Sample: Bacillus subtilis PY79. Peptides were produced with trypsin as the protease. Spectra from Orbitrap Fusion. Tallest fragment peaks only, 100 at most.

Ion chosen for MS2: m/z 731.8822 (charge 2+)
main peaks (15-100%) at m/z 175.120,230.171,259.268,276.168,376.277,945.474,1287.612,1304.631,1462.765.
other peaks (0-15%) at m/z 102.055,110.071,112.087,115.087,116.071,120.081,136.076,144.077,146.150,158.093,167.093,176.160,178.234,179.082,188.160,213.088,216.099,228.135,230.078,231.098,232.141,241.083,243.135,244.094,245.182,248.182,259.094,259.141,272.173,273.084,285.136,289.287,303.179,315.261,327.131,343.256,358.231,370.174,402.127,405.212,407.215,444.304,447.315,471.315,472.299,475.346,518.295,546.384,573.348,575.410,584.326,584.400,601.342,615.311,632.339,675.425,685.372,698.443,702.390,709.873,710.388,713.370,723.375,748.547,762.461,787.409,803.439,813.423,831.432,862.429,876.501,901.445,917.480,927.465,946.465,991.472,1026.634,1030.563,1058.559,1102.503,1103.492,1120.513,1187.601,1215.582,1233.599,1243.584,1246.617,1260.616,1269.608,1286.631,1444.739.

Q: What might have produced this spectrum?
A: [TMT6plex]-IEEETNLETR
Chance of being right: 0.98
Runners-up: none found

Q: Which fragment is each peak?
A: 102.055 = imm(E); 112.087 = imm(R-NH3); 158.093 = y1-NH3; 175.120 = y1; 230.171 = cleaved tag; 259.141 = y2-NH3; 276.168 = y2; 315.261 = a1; 343.256 = b1; 405.212 = y3; 444.304 = a2; 472.299 = b2; 518.295 = y4; 573.348 = a3; 601.342 = b3; 615.311 = y5-NH3; 632.339 = y5; 723.375 = precursor-NH3++; 803.439 = a5; 813.423 = b5-H2O; 831.432 = b5; 862.429 = y7; 917.480 = a6; 927.465 = b6-H2O; 945.474 = b6; 991.472 = y8; 1030.563 = a7; 1058.559 = b7; 1102.503 = y9-H2O; 1103.492 = y9-NH3; 1120.513 = y9; 1187.601 = b8; 1462.765 = precursor

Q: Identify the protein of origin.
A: ATP-dependent 6-phosphofructokinase (pfkA, O34529), residues 234 to 243.

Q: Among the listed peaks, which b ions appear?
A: b1, b2, b3, b5, b6, b7 and b8.

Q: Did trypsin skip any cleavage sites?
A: Missed cleavages: none.